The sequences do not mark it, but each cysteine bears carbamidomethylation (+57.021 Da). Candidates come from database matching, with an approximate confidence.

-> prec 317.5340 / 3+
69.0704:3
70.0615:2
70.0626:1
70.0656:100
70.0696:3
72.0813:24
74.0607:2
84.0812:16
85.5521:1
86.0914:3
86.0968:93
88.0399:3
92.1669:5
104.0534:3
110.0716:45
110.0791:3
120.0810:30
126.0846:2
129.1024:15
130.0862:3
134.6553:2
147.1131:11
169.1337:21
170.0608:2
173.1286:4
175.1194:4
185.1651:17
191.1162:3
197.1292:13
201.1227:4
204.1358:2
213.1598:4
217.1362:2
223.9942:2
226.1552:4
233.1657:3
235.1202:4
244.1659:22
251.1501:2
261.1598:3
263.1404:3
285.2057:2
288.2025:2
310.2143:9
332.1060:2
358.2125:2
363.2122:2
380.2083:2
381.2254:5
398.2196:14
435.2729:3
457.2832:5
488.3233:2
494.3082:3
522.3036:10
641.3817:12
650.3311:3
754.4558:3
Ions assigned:
mz,ion
147.1131,y1 +K
74.0607,y1^2
244.1659,y2 +P
381.2254,y3 +H
191.1162,y3^2
494.3082,y4 +L
641.3817,y5 +F
754.4558,y6 +I
197.1292,b2 +PV
310.2143,b3 +I
457.2832,b4 +F
129.1024,y1-18
130.0862,y1-17
226.1552,y2-18
363.2122,y3-18
169.1337,a2
185.1651,VI-28 internal
213.1598,VI internal
233.1657,IF-28 internal
235.1202,HP internal
251.1501,LH internal
261.1598,IF internal
398.2196,FLH internal
70.0656,P immonium
72.0813,V immonium
84.0812,K-17 immonium
86.0968,L/I immonium
110.0716,H immonium
120.0810,F immonium
Interpretation: PVIFLHPK
Match confidence: 99%
Elemental formula: C48H75N11O9 | Calculated monoisotopic mass: 949.5749 Da | Precursor error: +5.5 ppm | Bond coverage: 6 of 7 | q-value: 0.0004 | From protein: Methylmalonyl-CoA epimerase, mitochondrial (Mcee, Q9D1I5) | Residues: 159-166 | Protein's organism: Mus musculus | Order not shown by the fragments: P1-V2

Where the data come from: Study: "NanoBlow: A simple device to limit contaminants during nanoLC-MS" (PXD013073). Derived from Mus musculus. The proteins underwent trypsin digestion. Which instrument and fragmentation? Q Exactive and HCD.